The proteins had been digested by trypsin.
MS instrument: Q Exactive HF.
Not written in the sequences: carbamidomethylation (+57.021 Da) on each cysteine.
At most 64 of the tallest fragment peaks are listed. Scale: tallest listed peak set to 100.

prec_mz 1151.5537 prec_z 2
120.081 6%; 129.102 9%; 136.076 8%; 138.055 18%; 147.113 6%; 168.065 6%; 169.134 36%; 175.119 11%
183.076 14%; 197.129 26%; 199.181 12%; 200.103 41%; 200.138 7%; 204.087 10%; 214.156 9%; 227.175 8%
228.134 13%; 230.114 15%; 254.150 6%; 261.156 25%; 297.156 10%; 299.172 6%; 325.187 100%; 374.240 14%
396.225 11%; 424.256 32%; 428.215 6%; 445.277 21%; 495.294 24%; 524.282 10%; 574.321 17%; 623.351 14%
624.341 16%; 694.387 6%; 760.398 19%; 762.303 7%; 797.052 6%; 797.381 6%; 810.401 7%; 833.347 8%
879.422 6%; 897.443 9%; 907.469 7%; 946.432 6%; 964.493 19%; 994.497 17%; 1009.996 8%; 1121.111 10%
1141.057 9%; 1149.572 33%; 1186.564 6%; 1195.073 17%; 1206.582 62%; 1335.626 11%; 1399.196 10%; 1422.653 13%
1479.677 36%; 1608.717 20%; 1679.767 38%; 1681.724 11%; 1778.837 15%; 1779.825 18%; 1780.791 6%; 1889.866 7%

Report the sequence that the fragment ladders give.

Precursor (2+) at m/z 1151.5537: neutral mass 2301.093 Da.

y-ion series, C-terminus onward, starting at 19.018 (water plus a proton):
y1 147.113: +128.095 = K
y ion 261.156: +114.043 = a gap consistent with N, or G + G
y ion 374.240: +113.084 = L/I
y ion 445.277: +71.037 = A
y ion 574.321: +129.044 = E
y ion 760.398: +186.077 = W
y ion 907.469: +147.071 = F
y ion 994.497: +87.028 = S
y ion 1206.582: +212.085 = a gap that could be D + P
y ion 1335.626: +129.044 = E
y ion 1422.653: +87.027 = S
y ion 1479.677: +57.024 = G
y ion 1608.717: +129.040 = E
y ion 1679.767: +71.050 = A
y ion 1778.837: +99.070 = V
Last y ion to MH+: 523.26 = a gap that this step does not resolve

b fragments, read from the N-terminus, starting with one proton (1.007):
b2 200.103: +199.096 = a gap that could be A + Q
b3 297.156: +97.053 = P
b4 396.225: +99.069 = V
b5 524.282: +128.057 = Q
b6 623.351: +99.069 = V
b7 694.387: +71.036 = A

The steps fix [199.096]PVQVAEGSE[212.085]SFWEAL[114.043]K, where a mass stands for residues that they leave open. Leu and Ile weigh the same, so both are written L.

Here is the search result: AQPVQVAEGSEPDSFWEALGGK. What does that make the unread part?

199.096 Da is AQ, whose residues add up to 199.096.
212.085 Da is PD, whose residues add up to 212.080.
114.043 Da is GG, whose residues add up to 114.043.
Calculated mass 2301.091 Da; observed 2301.093 Da.

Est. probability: 99%
Explained peaks: {"147.113": "y1", "261.156": "y3", "374.240": "y4", "445.277": "y5", "574.321": "y6", "760.398": "y7", "907.469": "y8", "994.497": "y9", "1206.582": "y11", "1335.626": "y12", "1422.653": "y13", "1479.677": "y14", "1608.717": "y15", "1679.767": "y16", "1778.837": "y17", "200.103": "b2", "297.156": "b3", "396.225": "b4", "524.282": "b5", "623.351": "b6", "694.387": "b7", "129.102": "y1-H2O", "1889.866": "y18-NH3", "183.076": "b2-NH3", "169.134": "internal PV-CO", "197.129": "internal PV", "200.138": "internal VQ-CO", "228.134": "internal VQ", "299.172": "internal QVA", "325.187": "internal QPV", "424.256": "internal PVQV", "428.215": "internal QVAE", "495.294": "internal PVQVA", "624.341": "internal PVQVAE", "120.081": "imm(F)", "1779.825": "y17 13C"}